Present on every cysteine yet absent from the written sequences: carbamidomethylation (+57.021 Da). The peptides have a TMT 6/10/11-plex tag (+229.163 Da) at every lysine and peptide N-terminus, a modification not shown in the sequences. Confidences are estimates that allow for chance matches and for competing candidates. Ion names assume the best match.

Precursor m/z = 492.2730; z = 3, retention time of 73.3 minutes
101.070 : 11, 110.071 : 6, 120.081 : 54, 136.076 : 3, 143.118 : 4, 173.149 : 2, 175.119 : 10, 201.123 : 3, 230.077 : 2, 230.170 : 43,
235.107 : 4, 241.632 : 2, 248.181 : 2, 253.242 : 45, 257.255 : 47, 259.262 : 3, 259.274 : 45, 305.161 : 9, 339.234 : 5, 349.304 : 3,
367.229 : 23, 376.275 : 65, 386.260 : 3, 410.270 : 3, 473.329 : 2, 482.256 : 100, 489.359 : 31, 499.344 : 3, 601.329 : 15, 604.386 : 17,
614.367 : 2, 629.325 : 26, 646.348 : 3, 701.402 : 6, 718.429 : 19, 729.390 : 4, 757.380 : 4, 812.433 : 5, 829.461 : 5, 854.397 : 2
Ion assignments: y1+ at 376.275; y2+ at 489.359; y3+ at 604.386; y4+ at 718.429; b1+ at 367.229; b2+ at 482.256; b2++ at 241.632; b3+ at 629.325; b4+ at 757.380; y4-NH3+ at 701.402; y5-NH3+ at 829.461; b5-NH3+ at 854.397; a1+ at 339.234; a3+ at 601.329; a4+ at 729.390; int. ND at 230.077; immonium Q at 101.070; immonium H at 110.071; immonium F at 120.081; cleaved tag at 230.170
Suggested sequence: HDFQNDLK
Reliability: 99%
PTMs: only the fixed ones; Chemical formula: C60[13C]8H105N15[15N]2O19; Precursor mass error: -0.7 ppm; Explained intensity: 69%; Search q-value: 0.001; Order not fixed by the main ion series: none

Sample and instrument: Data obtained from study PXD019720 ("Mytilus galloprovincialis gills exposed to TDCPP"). This one is from Mytilus galloprovincialis. Experimental condition: run type: fraction series; material: gills; mixed conditions: control, solvent control (acetone) and TDCPP 10 µg/L at 7 and 28 days; extract: high pH reversed-phase peptide fraction; fraction: fraction 4. Proteolytic enzyme: trypsin. Spectra were acquired on LTQ Orbitrap Elite.